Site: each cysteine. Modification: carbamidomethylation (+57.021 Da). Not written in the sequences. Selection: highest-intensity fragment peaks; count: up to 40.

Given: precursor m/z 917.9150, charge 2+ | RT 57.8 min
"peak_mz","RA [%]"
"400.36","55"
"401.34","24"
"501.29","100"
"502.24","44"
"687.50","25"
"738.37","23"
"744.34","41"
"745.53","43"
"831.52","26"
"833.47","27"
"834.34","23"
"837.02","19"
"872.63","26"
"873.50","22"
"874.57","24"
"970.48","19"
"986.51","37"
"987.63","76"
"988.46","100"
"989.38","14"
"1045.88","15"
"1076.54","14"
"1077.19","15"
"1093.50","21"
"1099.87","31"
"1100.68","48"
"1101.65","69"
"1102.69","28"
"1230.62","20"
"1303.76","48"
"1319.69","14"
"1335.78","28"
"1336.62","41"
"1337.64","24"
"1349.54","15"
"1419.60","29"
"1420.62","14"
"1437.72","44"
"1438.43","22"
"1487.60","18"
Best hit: MDASEAMINQGWTPQR (confidence 99%)
Formula: C76H119N23O26S2
Calculated mass: 1833.8138 Da
Bonds covered: 8 of 15
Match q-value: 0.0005
Peak labels: y3 +PQR 400.36 | y4 +T 501.29 | y5 +W 687.50 | y6 +G 744.34 | y7 +Q 872.63 | y8 +N 986.51 | y9 +I 1099.87 | y10 +M 1230.62 | b8-H2O 831.52 | y4 iso1 502.24

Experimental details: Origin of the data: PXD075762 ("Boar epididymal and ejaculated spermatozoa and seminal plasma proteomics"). The sample originates from Sus scrofa domesticus. The digesting enzyme was trypsin. Spectra were acquired by CID fragmentation; the instrument was LTQ Orbitrap Velos. Fragments were measured at unit resolution, so match them within 0.5 m/z.